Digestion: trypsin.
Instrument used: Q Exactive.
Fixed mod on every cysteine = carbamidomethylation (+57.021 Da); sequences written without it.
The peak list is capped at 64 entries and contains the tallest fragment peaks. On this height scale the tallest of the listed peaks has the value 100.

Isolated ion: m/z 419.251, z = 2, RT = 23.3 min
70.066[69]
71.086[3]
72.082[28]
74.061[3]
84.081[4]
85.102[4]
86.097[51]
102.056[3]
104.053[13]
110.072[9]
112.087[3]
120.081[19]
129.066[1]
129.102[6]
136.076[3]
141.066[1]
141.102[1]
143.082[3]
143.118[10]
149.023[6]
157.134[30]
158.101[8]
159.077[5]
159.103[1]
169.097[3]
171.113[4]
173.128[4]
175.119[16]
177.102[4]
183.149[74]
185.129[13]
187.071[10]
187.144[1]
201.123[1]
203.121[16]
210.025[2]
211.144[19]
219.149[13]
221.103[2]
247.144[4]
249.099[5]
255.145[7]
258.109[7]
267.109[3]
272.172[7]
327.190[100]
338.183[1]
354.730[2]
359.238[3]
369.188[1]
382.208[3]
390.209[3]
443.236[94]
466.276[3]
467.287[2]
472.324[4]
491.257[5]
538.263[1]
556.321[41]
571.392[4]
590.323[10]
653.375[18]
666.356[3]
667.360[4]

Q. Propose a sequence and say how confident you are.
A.
  LAPIGNPR, 0.99

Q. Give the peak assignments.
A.
- y1, 175.119
- y2, 272.172
- y4, 443.236
- y5, 556.321
- y6, 653.375
- y6++, 327.190
- b2, 185.129
- y2-NH3, 255.145
- y3-NH3, 369.188
- a2, 157.134
- AP-CO internal, 141.102
- IG-CO internal, 143.118
- AP internal, 169.097
- IG internal, 171.113
- PI-CO internal, 183.149
- PI internal, 211.144
- PIGN internal, 382.208
- P immonium, 70.066
- L/I immonium, 86.097
- R-NH3 immonium, 112.087

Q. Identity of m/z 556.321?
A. m/z 556.321 corresponds to y5, i.e. the last 5 residues (IGNPR), charge 1+.

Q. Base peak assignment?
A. Identity of m/z 327.190: y6++ - the last 6 residues (PIGNPR), charge 2+.

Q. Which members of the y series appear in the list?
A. y1, y2, y4, y5 and y6.